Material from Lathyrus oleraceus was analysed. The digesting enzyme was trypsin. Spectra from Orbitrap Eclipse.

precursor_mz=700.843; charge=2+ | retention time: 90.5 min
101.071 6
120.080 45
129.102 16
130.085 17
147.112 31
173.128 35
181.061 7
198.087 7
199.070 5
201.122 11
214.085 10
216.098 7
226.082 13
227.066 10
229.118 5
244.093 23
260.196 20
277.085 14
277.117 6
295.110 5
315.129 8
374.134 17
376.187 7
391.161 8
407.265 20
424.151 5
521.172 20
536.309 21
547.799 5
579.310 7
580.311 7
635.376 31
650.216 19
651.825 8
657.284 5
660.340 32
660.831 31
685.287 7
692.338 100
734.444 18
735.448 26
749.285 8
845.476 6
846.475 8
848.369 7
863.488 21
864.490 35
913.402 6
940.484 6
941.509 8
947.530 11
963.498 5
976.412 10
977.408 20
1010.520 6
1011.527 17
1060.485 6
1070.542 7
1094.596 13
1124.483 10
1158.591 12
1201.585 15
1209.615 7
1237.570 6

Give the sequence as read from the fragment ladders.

The 2+ precursor at m/z 700.843 corresponds to a neutral mass of 1399.671 Da.

y ladder, read from the C-terminal end, beginning with water plus a proton (19.018):
y1 147.112: +128.094 = K
y2 260.196: +113.084 = L/I
y3 407.265: +147.069 = F
y4 536.309: +129.044 = E
y5 635.376: +99.067 = V
y6 734.444: +99.068 = V
y7 863.488: +129.044 = E
y8 1010.520: +147.032 = M(+15.99)
Difference between MH+ and the last y ion: 390.16 = a gap, left open

b-ion series, N-terminus onward, starting at 1.007 (a proton):
b2 244.093: +243.086 = a gap that could be D + Q, or E + N, or G + W
b3 391.161: +147.068 = F

What the steps support is <gap 243.086>FM[+15.9949]EVVEFLK; they leave the rest open. L is written for L/I.

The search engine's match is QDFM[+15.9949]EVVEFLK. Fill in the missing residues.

243.086 = QD (calculated 243.086)
The peptide's calculated mass is 1399.669 Da.

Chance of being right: 0.99
Assignments: y1 = 147.112, y2 = 260.196, y3 = 407.265, y4 = 536.309, y5 = 635.376, y6 = 734.444, y7 = 863.488, y8 = 1010.520, b2 = 244.093, b3 = 391.161, y1-H2O = 129.102, y1-NH3 = 130.085, y7-H2O = 845.476, b2-H2O = 226.082, b2-NH3 = 227.066, b3-NH3 = 374.134, b4-NH3 = 521.172, b5-NH3 = 650.216, b6-NH3 = 749.285, b8-H2O = 976.412, a1 = 101.071, a2 = 216.098, int. EV-CO = 201.122, int. EV = 229.118, int. M[+15.9949]E = 277.085, int. EF = 277.117, int. FM[+15.9949] = 295.110, int. VEF = 376.187, int. FM[+15.9949]E = 424.151, F immonium = 120.080